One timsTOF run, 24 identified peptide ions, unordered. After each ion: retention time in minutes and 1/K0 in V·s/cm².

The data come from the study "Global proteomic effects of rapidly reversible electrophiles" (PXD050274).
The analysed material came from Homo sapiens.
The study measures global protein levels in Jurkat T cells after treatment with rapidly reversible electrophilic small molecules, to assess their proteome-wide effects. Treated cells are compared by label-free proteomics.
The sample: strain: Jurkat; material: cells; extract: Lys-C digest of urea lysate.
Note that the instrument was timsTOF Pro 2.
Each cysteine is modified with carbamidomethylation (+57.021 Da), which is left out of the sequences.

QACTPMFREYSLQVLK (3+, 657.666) RT 35.7 min; 1/K0 = 0.900
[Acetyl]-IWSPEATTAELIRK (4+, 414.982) RT 20.3 min; 1/K0 = 0.727
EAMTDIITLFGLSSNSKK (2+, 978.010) RT 46.1 min; 1/K0 = 1.230
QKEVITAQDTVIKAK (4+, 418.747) RT 21.5 min; 1/K0 = 0.757
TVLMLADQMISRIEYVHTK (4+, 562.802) RT 44.9 min; 1/K0 = 0.816
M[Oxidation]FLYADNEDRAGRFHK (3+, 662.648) RT 22.5 min; 1/K0 = 0.892
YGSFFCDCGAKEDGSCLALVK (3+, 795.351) RT 35.4 min; 1/K0 = 0.975
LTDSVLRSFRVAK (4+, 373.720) RT 28.8 min; 1/K0 = 0.734
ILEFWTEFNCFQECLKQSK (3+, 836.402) RT 47.8 min; 1/K0 = 0.933
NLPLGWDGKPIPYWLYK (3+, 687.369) RT 43.8 min; 1/K0 = 0.848
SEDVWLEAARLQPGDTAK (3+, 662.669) RT 34.9 min; 1/K0 = 0.897
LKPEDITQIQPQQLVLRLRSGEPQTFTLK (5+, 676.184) RT 41.5 min; 1/K0 = 0.881
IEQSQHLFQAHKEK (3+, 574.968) RT 16.3 min; 1/K0 = 0.814
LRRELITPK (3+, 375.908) RT 17.5 min; 1/K0 = 0.727
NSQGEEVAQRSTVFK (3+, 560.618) RT 21.6 min; 1/K0 = 0.833
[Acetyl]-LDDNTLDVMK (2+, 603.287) RT 37.2 min; 1/K0 = 0.918
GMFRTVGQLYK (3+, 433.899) RT 28.7 min; 1/K0 = 0.714
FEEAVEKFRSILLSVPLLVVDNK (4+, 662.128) RT 52.4 min; 1/K0 = 0.918
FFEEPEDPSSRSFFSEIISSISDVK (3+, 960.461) RT 53.2 min; 1/K0 = 1.018
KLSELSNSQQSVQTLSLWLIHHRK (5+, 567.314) RT 35.2 min; 1/K0 = 0.805
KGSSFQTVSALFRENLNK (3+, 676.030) RT 34.1 min; 1/K0 = 0.939
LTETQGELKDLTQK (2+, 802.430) RT 25.0 min; 1/K0 = 1.071
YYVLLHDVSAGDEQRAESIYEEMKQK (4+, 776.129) RT 36.1 min; 1/K0 = 0.997
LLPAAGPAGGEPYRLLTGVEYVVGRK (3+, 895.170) RT 42.6 min; 1/K0 = 1.136